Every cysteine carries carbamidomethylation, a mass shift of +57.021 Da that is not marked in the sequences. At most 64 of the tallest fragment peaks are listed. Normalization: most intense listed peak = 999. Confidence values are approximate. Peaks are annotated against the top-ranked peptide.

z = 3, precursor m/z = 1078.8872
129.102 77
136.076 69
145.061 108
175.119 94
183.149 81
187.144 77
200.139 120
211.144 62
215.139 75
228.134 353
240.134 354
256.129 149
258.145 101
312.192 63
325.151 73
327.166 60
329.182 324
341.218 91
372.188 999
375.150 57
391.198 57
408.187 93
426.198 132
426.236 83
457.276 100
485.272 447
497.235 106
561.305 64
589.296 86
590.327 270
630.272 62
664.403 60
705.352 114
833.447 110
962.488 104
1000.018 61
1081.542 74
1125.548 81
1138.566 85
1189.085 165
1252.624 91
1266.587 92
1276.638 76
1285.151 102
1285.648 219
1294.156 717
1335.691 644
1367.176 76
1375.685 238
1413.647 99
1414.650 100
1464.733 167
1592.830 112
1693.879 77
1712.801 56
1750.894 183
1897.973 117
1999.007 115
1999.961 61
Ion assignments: y1 (175.119), y6 (590.327), y7 (705.352), y8 (833.447), y9 (962.488), y10 (1125.548), y12 (1335.691), y13 (1464.733), y14 (1592.830), y15 (1693.879), y16 (1750.894), y17 (1897.973), y18 (1999.007), y18++ (1000.018), y19++ (1081.542), y20++ (1138.566), y21++ (1189.085), y23++ (1294.156), y24++ (1375.685), b1 (145.061), b2 (258.145), b3 (372.188), b4 (485.272), y23-H2O++ (1285.151), y23-NH3++ (1285.648), y24-NH3++ (1367.176), b2-H2O (240.134), a4 (457.276), int. PL-CO (183.149), int. LT-CO (187.144), int. IN-CO (200.139), int. PL (211.144), int. LT (215.139), int. IN (228.134), int. PLT (312.192), int. LTN (329.182), int. INL (341.218), int. NLY (391.198), int. PLTN (426.236), int. PLTNY (589.296), Imm-Y (136.076)
Top candidate: [+43.0058]-TINLYPLTNYTFGTKEPLYEKDSSVAAR (0.99)
Modifications: carbamylation on the N-terminus; Precursor error: +4.7 ppm; Protein match: Cleavage and polyadenylation specificity factor subunit 5 (NUDT21, O43809); Protein's organism: Homo sapiens; Measured neutral mass: 3233.640 Da

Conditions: This sample is of Homo sapiens origin. Experimental condition: clinical group: histologically normal; time: adult; material: natural killer cells; extract: basic reversed-phase peptide fractionation; method: basic reversed-phase fractionation, LTQ Orbitrap Elite; fraction: 27. Proteins were cut into peptides with trypsin. Acquired with HCD fragmentation.